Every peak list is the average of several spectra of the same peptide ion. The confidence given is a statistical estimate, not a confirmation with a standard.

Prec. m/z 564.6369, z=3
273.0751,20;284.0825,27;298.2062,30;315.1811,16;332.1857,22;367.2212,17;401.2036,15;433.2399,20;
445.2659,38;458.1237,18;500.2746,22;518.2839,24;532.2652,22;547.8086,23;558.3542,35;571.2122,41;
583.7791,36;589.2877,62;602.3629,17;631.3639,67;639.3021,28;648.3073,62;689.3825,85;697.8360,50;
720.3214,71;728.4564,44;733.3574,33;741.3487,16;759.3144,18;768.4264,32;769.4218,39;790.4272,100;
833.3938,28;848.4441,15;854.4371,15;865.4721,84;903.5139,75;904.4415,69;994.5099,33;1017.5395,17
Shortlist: {"IIAVEGDEPHIETLR": "99%"}
Modifications: none
Calculated monoisotopic mass: 1690.8890 Da
Cleavages seen: 9 of 14
Stretches of unproven order: G6-D7, E12-R15
Peak labels: y4 518.2839; y5 631.3639; y6 768.4264; y7 865.4721; y7++ 433.2399; y8 994.5099; y10++ 583.7791; y11++ 648.3073; y12++ 697.8360; y13++ 733.3574; b3 298.2062; y4-H2O 500.2746; y7-NH3 848.4441; y11-H2O++ 639.3021

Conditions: The specimen is from Zea mays. Frag. method: CID.